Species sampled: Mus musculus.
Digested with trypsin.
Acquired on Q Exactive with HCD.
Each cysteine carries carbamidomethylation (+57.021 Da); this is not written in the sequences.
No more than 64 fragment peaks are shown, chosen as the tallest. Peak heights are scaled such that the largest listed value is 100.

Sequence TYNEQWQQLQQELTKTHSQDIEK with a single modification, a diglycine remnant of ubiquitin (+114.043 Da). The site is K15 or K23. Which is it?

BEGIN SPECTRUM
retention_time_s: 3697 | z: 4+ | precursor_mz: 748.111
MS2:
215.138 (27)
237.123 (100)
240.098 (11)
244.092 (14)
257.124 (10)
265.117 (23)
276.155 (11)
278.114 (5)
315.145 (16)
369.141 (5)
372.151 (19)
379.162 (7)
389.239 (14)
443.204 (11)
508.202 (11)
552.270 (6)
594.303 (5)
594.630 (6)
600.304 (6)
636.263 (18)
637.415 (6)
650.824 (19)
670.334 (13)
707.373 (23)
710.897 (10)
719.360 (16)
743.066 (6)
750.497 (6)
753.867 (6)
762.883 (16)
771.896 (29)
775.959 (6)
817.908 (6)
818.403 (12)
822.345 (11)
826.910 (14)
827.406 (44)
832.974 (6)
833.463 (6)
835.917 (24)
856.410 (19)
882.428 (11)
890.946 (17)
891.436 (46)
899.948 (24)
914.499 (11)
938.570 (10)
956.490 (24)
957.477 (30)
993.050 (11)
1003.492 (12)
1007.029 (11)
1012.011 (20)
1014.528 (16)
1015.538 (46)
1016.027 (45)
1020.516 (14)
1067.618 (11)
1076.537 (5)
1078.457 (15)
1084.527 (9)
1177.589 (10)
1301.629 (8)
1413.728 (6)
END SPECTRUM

The residue carrying it is K15: TYNEQWQQLQQELTK(gg)THSQDIEK. Judged by y6 at 719.360, y7 at 856.410 and y8 at 957.477, the fit is to K15 and not to K23.

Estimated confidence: near certain, 99%
Ion assignments:
mz,ion
276.155,y2
389.239,y3
719.360,y6
856.410,y7
957.477,y8
600.304,y9(2+)
650.824,y10(2+)
1413.728,y11
707.373,y11(2+)
771.896,y12(2+)
835.917,y13(2+)
899.948,y14(2+)
956.490,y15(2+)
1020.516,y16(2+)
1177.589,y18(2+)
265.117,b2
379.162,b3
508.202,b4
636.263,b5
822.345,b6
1078.457,b8
762.883,y12-H2O(2+)
826.910,y13-H2O(2+)
827.406,y13-NH3(2+)
890.946,y14-H2O(2+)
891.436,y14-NH3(2+)
1012.011,y16-NH3(2+)
237.123,a2
215.138,int LT
244.092,int NE
257.124,int QQ
278.114,int YN
315.145,int QW
372.151,int NEQ
443.204,int QWQ